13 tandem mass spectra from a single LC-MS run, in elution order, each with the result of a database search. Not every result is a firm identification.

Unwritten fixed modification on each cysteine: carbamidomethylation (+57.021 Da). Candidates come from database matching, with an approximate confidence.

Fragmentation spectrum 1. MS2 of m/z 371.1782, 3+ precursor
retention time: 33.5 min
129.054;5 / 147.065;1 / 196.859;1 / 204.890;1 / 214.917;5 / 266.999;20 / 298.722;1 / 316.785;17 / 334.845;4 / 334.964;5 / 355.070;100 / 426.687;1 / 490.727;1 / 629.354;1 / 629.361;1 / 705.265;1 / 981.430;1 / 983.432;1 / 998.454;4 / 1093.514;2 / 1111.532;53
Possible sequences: {"IQEAGTEVVK with a calcium ion in place of two protons (+37.947 Da); the site is not settled": "35%"}
Labelled peaks:
- y8-18(2+), 426.69
- y9-18(2+), 490.73
- y9-17, 981.43
- y9, 998.45
- parent, 1111.53

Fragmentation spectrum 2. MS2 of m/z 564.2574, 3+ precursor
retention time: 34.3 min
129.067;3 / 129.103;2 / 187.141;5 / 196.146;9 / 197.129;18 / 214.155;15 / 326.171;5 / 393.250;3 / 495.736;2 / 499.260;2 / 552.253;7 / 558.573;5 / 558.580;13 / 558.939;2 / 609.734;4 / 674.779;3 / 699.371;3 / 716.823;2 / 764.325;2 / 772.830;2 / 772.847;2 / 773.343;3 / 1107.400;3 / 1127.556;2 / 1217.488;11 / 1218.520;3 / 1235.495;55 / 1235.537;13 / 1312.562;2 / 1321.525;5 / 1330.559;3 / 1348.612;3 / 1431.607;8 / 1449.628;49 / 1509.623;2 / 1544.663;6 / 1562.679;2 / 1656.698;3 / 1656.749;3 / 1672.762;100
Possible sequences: unidentified

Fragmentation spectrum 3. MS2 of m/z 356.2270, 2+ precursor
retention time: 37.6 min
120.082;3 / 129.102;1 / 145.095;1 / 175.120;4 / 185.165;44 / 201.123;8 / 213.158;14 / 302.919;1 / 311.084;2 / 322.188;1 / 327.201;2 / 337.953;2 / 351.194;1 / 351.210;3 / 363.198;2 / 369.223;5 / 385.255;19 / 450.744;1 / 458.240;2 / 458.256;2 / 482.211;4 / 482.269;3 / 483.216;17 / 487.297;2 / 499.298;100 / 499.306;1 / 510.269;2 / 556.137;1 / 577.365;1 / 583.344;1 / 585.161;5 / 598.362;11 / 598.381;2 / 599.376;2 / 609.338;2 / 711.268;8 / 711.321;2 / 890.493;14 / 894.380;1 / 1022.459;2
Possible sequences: no peptide assigned

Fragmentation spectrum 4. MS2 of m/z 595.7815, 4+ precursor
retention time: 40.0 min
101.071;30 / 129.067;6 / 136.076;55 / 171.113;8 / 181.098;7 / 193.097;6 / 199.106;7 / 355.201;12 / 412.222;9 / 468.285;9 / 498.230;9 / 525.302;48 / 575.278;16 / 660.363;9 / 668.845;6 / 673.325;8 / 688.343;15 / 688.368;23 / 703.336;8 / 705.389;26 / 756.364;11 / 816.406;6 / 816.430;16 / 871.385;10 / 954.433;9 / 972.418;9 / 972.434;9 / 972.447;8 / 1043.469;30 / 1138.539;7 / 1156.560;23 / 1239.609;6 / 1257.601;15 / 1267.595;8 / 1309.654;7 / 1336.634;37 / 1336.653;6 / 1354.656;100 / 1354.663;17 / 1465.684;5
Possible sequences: not identified

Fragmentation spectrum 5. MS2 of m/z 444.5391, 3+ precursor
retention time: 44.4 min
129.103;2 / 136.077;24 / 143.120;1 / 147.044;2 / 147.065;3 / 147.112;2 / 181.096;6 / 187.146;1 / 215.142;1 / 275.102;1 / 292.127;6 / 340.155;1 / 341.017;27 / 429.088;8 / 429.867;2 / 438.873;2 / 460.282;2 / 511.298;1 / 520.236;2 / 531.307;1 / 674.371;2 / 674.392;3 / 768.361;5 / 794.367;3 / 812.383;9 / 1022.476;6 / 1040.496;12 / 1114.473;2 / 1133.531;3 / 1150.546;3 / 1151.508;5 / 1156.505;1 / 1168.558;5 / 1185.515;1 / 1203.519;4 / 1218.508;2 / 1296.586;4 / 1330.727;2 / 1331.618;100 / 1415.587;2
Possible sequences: not identified

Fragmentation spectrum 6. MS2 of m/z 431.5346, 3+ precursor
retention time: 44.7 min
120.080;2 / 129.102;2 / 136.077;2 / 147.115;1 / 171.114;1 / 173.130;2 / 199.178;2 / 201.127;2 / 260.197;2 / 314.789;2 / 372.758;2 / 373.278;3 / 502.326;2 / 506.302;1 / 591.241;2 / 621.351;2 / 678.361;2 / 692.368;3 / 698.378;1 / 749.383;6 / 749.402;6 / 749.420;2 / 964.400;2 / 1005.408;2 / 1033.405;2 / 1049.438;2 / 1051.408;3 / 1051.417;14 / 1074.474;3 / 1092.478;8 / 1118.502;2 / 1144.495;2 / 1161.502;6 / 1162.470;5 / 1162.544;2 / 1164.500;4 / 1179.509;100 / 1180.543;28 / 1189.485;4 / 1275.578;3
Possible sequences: no confident match

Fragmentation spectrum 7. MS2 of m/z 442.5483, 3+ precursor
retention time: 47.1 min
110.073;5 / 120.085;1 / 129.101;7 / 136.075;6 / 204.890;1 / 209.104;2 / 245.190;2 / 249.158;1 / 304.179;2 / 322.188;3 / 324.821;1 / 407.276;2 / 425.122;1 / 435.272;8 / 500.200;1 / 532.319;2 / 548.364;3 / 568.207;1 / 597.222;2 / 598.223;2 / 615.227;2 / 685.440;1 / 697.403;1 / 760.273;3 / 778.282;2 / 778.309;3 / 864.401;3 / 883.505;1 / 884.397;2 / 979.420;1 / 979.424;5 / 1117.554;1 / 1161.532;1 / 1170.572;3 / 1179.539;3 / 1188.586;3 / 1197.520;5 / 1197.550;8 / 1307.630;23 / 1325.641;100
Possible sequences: {"HALIIYDDLSK, carrying a calcium ion in place of two protons (+37.947 Da) at an undetermined site": "90%"}
Labelled peaks:
- H immonium, 110.07
- y1-18, 129.10
- Y immonium, 136.08
- b2, 209.10
- b3-18, 304.18
- b3, 322.19
- a4, 407.28
- b4, 435.27
- b5, 548.36
- y5-18, 597.22
- y5, 615.23
- b7, 864.40
- b8, 979.42
- y9, 1117.55
- b10-18, 1161.53
- y10-18, 1170.57
- b10, 1179.54
- y10, 1188.59
- parent, 1325.64

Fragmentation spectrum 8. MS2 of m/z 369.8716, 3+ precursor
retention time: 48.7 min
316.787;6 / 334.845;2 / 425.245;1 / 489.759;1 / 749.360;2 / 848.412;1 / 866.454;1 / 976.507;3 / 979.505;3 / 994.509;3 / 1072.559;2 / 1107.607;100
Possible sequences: {"LQQLVEVLK, carrying a calcium ion in place of two protons (+37.947 Da) at an undetermined site": "40%"}
Labelled peaks:
- b6, 749.36
- b7, 848.41
- y7, 866.45
- y8-18, 976.51
- y8, 994.51
- parent, 1107.61

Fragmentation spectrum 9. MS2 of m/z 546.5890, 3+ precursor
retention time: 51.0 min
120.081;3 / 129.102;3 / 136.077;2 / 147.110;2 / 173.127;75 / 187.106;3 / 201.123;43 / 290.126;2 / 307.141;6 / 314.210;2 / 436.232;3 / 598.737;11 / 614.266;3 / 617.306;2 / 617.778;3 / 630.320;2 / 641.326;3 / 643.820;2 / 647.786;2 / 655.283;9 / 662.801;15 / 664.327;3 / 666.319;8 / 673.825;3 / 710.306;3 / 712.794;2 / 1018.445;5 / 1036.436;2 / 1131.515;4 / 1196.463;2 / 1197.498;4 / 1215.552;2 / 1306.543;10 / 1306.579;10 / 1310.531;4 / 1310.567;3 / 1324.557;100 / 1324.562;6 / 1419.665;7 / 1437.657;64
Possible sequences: no confident match

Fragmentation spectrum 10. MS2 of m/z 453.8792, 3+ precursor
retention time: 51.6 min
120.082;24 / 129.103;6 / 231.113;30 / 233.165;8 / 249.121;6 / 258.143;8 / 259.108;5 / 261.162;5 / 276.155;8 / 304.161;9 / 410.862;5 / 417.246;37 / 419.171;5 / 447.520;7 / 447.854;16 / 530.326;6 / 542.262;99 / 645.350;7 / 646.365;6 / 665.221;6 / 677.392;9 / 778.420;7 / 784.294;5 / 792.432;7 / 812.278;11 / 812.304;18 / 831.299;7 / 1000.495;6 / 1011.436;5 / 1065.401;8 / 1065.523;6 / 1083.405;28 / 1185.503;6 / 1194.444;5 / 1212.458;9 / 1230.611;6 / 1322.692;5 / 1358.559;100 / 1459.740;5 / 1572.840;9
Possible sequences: {"EFN(-nh3)GDHFLLER": "70%"}
Labelled peaks:
- F immonium, 120.08
- a2, 249.12
- b2-18, 259.11
- y2, 304.16
- y3, 417.25
- y4, 530.33
- y9(2+), 542.26
- b6-18, 665.22
- y5, 677.39
- b7-18, 812.30
- y9-18, 1065.52
- b10, 1185.50
- y10, 1230.61

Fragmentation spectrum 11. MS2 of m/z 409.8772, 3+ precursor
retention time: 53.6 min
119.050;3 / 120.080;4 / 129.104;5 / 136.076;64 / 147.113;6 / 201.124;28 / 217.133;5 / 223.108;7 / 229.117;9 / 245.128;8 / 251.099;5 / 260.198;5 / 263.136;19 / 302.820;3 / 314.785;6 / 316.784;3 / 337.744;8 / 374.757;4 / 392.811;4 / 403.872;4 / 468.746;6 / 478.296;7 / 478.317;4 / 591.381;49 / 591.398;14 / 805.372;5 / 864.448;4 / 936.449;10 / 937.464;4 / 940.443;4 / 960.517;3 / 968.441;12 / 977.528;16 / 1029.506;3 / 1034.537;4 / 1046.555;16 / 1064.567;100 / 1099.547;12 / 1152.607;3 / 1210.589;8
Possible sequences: {"YSLAPVAVELK, carrying a calcium ion in place of two protons (+37.947 Da) at an undetermined site": "80%"}
Labelled peaks:
- y1-18, 129.10
- Y immonium, 136.08
- y1, 147.11
- internal SL, 201.12
- a2, 223.11
- b2, 251.10
- y2, 260.20
- parent-18(3+), 403.87
- y8, 864.45
- a9, 940.44
- y9-17, 960.52
- b9, 968.44
- y9, 977.53
- y10-18, 1046.56
- y10, 1064.57

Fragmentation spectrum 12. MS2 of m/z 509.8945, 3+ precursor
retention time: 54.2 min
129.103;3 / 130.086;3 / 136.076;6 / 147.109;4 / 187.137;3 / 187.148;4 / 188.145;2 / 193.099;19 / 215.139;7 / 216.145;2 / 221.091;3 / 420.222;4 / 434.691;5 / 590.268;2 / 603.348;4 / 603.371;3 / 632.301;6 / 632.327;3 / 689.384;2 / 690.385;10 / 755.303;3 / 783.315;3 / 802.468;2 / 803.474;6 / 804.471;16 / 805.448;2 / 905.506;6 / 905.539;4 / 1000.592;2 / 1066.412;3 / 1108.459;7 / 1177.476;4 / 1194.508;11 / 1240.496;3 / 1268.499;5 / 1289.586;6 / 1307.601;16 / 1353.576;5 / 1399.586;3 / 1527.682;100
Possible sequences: {"GYLGPEQLPDCLK with a calcium ion in place of two protons (+37.947 Da); the site is not settled": "40%"}
Labelled peaks:
- y1-18, 129.10
- y1-17, 130.09
- Y immonium, 136.08
- a2, 193.10
- b2, 221.09
- y3, 420.22
- y5, 632.30
- b10, 1108.46
- y10-17, 1177.48
- y10, 1194.51
- a11, 1240.50
- b11, 1268.50
- y11-18, 1289.59
- y11, 1307.60
- parent, 1527.68

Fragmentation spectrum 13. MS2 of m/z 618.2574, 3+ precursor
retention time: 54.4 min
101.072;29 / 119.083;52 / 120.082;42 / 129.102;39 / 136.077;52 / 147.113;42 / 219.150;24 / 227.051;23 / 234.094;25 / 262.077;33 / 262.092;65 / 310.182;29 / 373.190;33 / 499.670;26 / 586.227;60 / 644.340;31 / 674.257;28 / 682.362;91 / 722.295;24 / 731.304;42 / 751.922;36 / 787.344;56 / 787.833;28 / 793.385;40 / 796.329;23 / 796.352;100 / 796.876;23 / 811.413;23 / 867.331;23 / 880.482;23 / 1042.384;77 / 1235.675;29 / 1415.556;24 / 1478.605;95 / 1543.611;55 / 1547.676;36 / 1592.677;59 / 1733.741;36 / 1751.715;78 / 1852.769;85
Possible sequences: {"TCLLNETGDEPFQYK with a calcium ion in place of two protons (+37.947 Da); the site is not settled": "90%"}
Labelled peaks:
- Q immonium, 101.07
- F immonium, 120.08
- y1-18, 129.10
- Y immonium, 136.08
- y1, 147.11
- a2, 234.09
- internal PFQ, 373.19
- y11-18(2+), 674.26
- y5, 682.36
- y12-17(2+), 731.30
- y13-18(2+), 787.34
- y13-17(2+), 787.83
- y6-18, 793.39
- y13(2+), 796.35
- y6, 811.41
- b9, 1042.38
- b12, 1415.56
- y12, 1478.61
- b13, 1543.61
- y14-18, 1733.74
- y14, 1751.72
- parent, 1852.77

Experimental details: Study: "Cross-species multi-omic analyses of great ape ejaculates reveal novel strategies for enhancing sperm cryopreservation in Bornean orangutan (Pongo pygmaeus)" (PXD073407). Species in the dataset: Pan troglodytes and Pongo pygmaeus. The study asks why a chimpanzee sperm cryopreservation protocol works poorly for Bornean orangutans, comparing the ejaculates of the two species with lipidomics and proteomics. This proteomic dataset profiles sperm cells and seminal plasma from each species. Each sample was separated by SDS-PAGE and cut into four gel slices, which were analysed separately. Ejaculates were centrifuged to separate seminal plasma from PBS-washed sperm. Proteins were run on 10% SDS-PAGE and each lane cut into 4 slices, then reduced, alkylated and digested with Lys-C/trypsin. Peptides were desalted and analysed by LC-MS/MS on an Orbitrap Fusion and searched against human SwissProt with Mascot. Sample details: material: sperm cells. Cleaved with trypsin. Data acquired on Orbitrap Fusion.